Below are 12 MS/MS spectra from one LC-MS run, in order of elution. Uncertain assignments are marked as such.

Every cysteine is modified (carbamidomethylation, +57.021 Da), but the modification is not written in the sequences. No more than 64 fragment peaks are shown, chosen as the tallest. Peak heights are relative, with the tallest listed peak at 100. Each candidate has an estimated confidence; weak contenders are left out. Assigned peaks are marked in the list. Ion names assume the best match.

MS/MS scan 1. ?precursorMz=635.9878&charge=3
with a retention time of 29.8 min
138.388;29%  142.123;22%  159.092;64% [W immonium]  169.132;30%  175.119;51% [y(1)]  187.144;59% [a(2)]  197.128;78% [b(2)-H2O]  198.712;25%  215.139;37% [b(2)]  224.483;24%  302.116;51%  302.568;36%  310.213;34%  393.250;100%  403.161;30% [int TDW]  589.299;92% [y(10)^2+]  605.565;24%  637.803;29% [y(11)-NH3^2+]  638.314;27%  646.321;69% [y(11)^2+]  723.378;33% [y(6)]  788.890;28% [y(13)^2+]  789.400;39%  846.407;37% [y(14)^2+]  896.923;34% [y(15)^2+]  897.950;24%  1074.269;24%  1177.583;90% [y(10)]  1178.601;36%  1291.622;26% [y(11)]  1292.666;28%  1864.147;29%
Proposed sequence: ITDWVNPNDKSGEFKR, 90%
Modifications: none
Mass error: +1.8 ppm
Organism: Aspergillus brasiliensis

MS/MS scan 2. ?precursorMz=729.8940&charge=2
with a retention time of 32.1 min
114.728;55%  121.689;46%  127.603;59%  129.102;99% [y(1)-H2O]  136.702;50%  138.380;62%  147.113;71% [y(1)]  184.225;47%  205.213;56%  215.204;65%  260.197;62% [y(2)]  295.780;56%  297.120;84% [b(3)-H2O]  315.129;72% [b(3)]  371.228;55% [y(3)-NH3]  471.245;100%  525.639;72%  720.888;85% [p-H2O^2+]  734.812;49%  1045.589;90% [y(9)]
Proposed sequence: EGQVSKELEAQLK, 90%
Modifications: none
Mass error: +0.6 ppm
Organism: Aspergillus brasiliensis

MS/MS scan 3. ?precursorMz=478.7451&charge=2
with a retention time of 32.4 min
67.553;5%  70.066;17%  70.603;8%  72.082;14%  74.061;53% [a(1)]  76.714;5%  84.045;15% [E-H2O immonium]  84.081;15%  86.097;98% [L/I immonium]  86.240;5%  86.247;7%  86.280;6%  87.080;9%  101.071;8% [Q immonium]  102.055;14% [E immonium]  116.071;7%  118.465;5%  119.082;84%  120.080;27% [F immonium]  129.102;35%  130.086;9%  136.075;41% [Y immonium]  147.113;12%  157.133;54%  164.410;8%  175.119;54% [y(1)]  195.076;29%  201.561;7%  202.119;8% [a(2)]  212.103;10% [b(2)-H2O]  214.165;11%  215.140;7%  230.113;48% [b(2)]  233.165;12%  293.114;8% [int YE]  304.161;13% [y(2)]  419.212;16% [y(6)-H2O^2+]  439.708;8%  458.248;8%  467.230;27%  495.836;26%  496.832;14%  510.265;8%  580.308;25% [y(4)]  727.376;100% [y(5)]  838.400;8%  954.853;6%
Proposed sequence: TQFLYER, 99%
Modifications: none
Mass error: -0.7 ppm
Organism: Aspergillus brasiliensis

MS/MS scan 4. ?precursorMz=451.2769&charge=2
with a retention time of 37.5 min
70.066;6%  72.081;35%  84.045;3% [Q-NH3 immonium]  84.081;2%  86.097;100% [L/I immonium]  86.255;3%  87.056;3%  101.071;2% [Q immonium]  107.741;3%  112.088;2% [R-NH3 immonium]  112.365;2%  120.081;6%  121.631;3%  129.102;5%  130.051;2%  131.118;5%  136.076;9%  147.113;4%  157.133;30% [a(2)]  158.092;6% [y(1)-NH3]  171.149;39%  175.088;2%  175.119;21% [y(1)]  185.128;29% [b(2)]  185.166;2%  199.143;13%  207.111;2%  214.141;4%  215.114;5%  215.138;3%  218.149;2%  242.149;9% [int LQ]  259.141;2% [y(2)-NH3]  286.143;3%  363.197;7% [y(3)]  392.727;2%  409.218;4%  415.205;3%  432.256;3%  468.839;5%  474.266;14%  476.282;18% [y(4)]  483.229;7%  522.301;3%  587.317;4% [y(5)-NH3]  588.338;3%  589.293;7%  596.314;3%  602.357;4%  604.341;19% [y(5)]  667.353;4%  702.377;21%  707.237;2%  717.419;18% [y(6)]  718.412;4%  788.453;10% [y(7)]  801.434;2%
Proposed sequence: IALQLSTR, 99%
Modifications: none
Mass error: -0.0 ppm
Organism: Aspergillus brasiliensis
Likely interfering peptide: RDPNLAYIAYR [z=3] - y(3) 409.218; b(4) 483.229; y(4) 522.301; b(5) 596.314; b(6) 667.353

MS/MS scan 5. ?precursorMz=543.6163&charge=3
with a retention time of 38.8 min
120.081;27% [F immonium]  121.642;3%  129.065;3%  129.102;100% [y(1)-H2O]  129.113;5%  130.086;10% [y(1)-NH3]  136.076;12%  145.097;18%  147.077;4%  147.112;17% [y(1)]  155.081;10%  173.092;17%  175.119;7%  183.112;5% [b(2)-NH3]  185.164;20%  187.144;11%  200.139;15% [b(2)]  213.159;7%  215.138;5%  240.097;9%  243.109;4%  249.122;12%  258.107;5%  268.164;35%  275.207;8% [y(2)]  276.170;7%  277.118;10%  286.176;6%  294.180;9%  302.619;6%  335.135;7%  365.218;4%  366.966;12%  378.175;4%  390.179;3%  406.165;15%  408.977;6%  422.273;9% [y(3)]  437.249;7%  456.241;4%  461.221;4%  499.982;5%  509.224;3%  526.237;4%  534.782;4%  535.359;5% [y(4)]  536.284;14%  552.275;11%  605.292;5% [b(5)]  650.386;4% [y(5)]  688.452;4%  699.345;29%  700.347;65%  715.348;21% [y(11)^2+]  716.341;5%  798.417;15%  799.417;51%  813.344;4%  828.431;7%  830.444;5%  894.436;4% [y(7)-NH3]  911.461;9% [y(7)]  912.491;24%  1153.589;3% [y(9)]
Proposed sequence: AKFEELNM(+15.99)DLFKK, 99%
Modifications: oxidation on M8
Mass error: -0.6 ppm
Organism: Aspergillus brasiliensis
Likely interfering peptide: ATIVYGNAFK [z=2] - b(2) 173.092; b(3) 286.176; y(2) 294.180; y(3) 365.218; y(5) 536.284; y(6) 699.345; y(7) 798.417

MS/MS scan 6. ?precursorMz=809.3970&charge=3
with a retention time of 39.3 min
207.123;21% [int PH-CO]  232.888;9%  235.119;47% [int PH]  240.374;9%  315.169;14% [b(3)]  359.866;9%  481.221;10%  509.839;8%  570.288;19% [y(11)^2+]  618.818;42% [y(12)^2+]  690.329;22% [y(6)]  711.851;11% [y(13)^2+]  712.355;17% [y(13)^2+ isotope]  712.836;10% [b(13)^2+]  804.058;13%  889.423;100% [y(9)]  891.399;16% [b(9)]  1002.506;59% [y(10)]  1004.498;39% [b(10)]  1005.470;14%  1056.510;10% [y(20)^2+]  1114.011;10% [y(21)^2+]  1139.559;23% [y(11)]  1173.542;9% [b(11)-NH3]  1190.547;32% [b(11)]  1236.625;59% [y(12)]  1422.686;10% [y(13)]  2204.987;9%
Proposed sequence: KADGSGNNFLWPHIGAAGSHYAR, 90%
Modifications: none
Mass error: +0.7 ppm
Organism: Aspergillus brasiliensis

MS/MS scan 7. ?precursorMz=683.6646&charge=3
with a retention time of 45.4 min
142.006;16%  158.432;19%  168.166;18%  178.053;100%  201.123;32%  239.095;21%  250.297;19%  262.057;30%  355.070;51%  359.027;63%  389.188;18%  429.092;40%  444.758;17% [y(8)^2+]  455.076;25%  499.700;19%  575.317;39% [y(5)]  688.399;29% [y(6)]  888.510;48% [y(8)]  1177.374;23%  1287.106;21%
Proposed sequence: M(+15.99)M(+15.99)QGFGVNTYSLINKEGK, 60%

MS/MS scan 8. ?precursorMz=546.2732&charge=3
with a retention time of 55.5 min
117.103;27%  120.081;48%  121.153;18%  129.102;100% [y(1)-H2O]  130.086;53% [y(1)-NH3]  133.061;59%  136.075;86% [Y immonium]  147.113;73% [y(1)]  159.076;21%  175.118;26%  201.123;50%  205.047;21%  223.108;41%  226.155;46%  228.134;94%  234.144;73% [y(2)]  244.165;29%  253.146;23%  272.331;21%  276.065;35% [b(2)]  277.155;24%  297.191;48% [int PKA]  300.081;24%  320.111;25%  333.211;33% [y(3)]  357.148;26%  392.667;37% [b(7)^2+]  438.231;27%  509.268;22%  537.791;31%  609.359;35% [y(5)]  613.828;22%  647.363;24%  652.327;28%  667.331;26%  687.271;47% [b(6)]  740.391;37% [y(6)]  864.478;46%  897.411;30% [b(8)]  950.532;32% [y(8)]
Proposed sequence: DCDPKAPLMLYVSK, 99%
Modifications: only the fixed ones
Mass error: -1.4 ppm
Organism: Aspergillus brasiliensis

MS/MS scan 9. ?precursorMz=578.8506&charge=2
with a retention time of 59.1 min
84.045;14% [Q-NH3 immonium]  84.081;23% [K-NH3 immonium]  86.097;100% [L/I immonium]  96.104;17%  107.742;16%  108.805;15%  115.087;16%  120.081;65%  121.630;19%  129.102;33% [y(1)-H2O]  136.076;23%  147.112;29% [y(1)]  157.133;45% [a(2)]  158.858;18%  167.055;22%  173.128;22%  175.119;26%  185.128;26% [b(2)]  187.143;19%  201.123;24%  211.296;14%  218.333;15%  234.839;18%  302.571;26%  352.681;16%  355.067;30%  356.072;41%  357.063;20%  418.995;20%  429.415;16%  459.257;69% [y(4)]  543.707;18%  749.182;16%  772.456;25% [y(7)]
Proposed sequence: ALSISLLPQSK, 90%
Modifications: none
Mass error: +0.3 ppm
Organism: Aspergillus brasiliensis

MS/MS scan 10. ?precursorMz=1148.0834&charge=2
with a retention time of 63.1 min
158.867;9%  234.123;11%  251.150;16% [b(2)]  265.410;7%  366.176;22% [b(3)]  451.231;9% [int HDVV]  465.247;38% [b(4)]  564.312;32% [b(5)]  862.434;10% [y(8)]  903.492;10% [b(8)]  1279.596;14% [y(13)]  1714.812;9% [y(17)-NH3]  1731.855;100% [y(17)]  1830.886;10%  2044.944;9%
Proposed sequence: IHDVVPELLSGSADLTGSNNTR, 90%
Modifications: none
Mass error: +0.9 ppm
Organism: Aspergillus brasiliensis

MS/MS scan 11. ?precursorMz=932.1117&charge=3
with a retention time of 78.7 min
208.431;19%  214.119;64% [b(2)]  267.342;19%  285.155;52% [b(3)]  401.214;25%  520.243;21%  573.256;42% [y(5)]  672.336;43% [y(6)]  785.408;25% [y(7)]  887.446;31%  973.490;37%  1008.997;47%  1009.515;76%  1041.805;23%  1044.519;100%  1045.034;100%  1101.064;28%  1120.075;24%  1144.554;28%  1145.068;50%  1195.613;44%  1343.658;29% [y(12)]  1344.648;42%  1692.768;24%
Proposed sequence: NVAWLENYLCTSPCTSIIVSHDSK, 90%
Modifications: only the fixed ones
Mass error: +1.1 ppm
Organism: Aspergillus brasiliensis

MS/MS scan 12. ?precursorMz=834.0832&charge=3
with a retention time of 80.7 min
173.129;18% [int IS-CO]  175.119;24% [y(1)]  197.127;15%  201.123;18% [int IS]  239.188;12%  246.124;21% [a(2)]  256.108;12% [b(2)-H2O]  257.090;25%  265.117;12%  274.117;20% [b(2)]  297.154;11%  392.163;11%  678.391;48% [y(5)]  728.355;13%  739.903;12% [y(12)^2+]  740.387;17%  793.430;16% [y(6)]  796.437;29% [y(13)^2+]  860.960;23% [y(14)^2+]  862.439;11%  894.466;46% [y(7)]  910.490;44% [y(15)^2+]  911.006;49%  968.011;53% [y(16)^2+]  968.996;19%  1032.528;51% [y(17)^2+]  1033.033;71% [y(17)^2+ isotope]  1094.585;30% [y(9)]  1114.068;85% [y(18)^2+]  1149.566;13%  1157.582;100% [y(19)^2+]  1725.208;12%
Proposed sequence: WSYEDVEIRDISLTDYVQIR, 99%
Modifications: none
Mass error: -0.2 ppm
Organism: Aspergillus brasiliensis

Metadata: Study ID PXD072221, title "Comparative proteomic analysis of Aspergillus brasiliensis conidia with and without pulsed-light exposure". The biological material was derived from Aspergillus brasiliensis CBS 101740. Digestion protease: trypsin. Measurements were performed with Q Exactive HF as the instrument.